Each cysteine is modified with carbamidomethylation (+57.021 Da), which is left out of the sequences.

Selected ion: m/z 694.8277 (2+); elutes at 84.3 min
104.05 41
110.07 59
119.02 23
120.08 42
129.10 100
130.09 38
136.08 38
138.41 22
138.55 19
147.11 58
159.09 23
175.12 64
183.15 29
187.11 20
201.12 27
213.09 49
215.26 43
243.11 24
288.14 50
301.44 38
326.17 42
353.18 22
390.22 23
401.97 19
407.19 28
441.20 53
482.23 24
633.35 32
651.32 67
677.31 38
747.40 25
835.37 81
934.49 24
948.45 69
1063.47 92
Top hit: DPLDITCNEGVR
ID confidence: 90%
Modifications: only the fixed ones; Molecular formula: C56H93N17O22S; Calculated mass: 1387.6402 Da; Precursor mass error: +0.5 ppm; Share of listed intensity explained: 31%; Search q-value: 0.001; Precursor neutral mass: 1387.641 Da
Labelled peaks: y9 (1063.47) | y7 (835.37) | y8 (948.45) | y1 (175.12) | b4 (441.20) | b2 (213.09) | b3 (326.17)

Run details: The sample under study is from Sus scrofa domesticus. The proteins were cleaved with trypsin. The instrument in this experiment was Q Exactive HF; ions were fragmented by HCD.